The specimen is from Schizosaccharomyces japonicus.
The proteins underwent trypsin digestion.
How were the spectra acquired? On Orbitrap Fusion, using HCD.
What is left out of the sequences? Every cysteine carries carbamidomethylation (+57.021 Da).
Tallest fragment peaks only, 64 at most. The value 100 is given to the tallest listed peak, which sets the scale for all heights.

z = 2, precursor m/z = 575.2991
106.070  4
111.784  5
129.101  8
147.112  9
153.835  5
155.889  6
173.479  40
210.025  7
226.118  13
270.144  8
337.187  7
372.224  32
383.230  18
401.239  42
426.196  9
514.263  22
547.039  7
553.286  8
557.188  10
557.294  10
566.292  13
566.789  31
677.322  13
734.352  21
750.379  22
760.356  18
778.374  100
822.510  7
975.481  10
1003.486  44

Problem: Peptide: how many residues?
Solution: Residue count: 9.

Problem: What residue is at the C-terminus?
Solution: Residue: lysine (K).

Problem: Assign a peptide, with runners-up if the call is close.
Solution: IREDYTPQK (0.95)

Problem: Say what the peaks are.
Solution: y1 = 147.112 | y3 = 372.224 | b4 = 514.263 | b5 = 677.322 | b6 = 778.374 | b8 = 1003.486 | y1-18 = 129.101 | b6-18 = 760.356 | a6 = 750.379 | parent-18^2 = 566.292 | parent-17^2 = 566.789 | PQ internal = 226.118

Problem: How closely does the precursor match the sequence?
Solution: The error is +0.9 ppm, given a calculated m/z of 575.2986.

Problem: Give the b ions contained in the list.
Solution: b4, b5, b6 and b8.

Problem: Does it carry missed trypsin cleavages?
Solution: Count: 1. Location: after R2.